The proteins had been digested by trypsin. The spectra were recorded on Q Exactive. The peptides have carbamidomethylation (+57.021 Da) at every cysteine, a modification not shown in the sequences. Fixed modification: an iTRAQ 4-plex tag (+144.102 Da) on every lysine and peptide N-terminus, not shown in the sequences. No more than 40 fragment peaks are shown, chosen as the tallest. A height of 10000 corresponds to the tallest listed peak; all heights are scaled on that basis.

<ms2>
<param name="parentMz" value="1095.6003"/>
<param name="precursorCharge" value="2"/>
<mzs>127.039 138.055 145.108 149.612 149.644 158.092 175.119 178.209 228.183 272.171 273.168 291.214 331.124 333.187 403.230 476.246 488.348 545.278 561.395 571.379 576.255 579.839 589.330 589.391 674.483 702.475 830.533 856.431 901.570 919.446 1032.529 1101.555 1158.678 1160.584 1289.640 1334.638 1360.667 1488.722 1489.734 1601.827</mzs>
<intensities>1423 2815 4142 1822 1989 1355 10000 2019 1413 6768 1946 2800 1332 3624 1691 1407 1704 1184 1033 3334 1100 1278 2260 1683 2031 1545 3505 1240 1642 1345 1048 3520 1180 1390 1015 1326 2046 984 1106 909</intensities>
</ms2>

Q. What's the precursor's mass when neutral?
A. 2189.186 Da, obtained as 2 × (m/z − 1.00728).

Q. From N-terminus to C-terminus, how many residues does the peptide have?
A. Number of residues: 17.

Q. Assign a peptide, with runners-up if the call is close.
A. {"KATLQAEQLSNELATER": "confident"}

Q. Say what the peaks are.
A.
m/z 145.11: cleaved tag
m/z 158.09: y1-NH3
m/z 175.12: y1
m/z 331.12: int SNE
m/z 476.25: y4
m/z 488.35: b2
m/z 561.40: a3
m/z 571.38: b3-H2O
m/z 579.84: b8^2
m/z 589.33: y5
m/z 589.39: b3
m/z 674.48: a4
m/z 702.48: b4
m/z 830.53: b5
m/z 901.57: b6
m/z 919.45: y8
m/z 1032.53: y9
m/z 1158.68: b8
m/z 1160.58: y10
m/z 1289.64: y11
m/z 1360.67: y12
m/z 1488.72: y13
m/z 1489.73: y13 13C
m/z 1601.83: y14